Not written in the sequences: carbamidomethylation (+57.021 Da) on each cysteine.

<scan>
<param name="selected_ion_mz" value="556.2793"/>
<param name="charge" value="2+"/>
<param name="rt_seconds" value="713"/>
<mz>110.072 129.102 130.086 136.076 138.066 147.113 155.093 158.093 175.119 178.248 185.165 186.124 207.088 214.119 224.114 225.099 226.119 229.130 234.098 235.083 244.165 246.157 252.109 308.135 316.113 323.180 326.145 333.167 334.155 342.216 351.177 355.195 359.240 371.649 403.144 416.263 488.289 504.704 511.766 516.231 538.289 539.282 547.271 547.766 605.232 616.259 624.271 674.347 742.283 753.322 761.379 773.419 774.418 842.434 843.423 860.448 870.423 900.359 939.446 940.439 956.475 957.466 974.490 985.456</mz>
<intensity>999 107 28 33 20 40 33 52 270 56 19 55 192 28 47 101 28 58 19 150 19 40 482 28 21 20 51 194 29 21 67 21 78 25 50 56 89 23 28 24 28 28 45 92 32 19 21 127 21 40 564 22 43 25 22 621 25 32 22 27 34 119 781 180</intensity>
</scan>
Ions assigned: {"175.119": "y1", "246.157": "y2", "359.240": "y3", "674.347": "y6", "761.379": "y7", "860.448": "y8", "974.490": "y9", "252.109": "b2", "351.177": "b3", "624.271": "b6", "753.322": "b7", "158.093": "y1-NH3", "229.130": "y2-NH3", "342.216": "y3-NH3", "842.434": "y8-H2O", "843.423": "y8-NH3", "956.475": "y9-H2O", "957.466": "y9-NH3", "234.098": "b2-H2O", "235.083": "b2-NH3", "333.167": "b3-H2O", "334.155": "b3-NH3", "224.114": "a2", "323.180": "a3", "547.271": "prec-H2O++", "547.766": "prec-NH3++", "186.124": "int(NV-CO)", "214.119": "int(NV)", "316.113": "int(GEE)", "403.144": "int(SGEE)", "110.072": "imm. H"}
Putative peptide: HNVSGEEIAR [very strong, 99%]
Modified residues: none; Formula: C45H74N16O17; Explained intensity: 78%; Bonds covered: 8 of 9; Order not fixed by the main ion series: G5-E6

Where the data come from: Organism of origin: Moorella thermoacetica ATCC 39073. Recorded for this sample: strain: ATCC 39073. Protein digestion was performed with trypsin. Instrument = Orbitrap Fusion Lumos; fragmentation = HCD.